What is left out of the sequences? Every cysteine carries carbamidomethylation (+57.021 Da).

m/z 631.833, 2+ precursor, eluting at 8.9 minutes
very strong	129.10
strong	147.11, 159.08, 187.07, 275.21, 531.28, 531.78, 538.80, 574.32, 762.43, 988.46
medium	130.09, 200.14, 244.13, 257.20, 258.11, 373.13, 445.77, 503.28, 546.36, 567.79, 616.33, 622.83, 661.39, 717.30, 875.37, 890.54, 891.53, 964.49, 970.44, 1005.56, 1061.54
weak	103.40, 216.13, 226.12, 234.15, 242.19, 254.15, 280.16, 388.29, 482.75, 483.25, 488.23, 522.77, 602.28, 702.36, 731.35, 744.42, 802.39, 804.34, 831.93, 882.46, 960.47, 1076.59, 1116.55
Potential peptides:
1. DAADKTDSAIKK - high, 85%
2. DAADKTDASIKK - very low, 10%
Chemical formula: C52H91N15O21
Matched intensity: 75%
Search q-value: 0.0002
Observed mass: 1261.651 Da
Residues whose order the peaks leave open: none
Matched peaks, assuming the first: 147.11 -> y1 | 275.21 -> y2 | 388.29 -> y3 | 546.36 -> y5 | 661.39 -> y6 | 762.43 -> y7 | 890.54 -> y8 | 445.77 -> y8++ | 1005.56 -> y9 | 503.28 -> y9++ | 1076.59 -> y10 | 538.80 -> y10++ | 574.32 -> y11++ | 187.07 -> b2 | 258.11 -> b3 | 373.13 -> b4 | 602.28 -> b6 | 717.30 -> b7 | 804.34 -> b8 | 875.37 -> b9 | 988.46 -> b10 | 1116.55 -> b11 | 129.10 -> y1-H2O | 130.09 -> y1-NH3 | 257.20 -> y2-H2O | 744.42 -> y7-H2O | 970.44 -> b10-H2O | 159.08 -> a2 | 960.47 -> a10 | 622.83 -> precursor-H2O++ | 216.13 -> DK-CO internal | 242.19 -> IK internal | 244.13 -> DK internal

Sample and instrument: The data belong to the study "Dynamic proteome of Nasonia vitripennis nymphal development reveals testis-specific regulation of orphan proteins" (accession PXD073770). Species: Nasonia vitripennis. Enzyme used for proteolysis: trypsin. The instrument used was Q Exactive HF.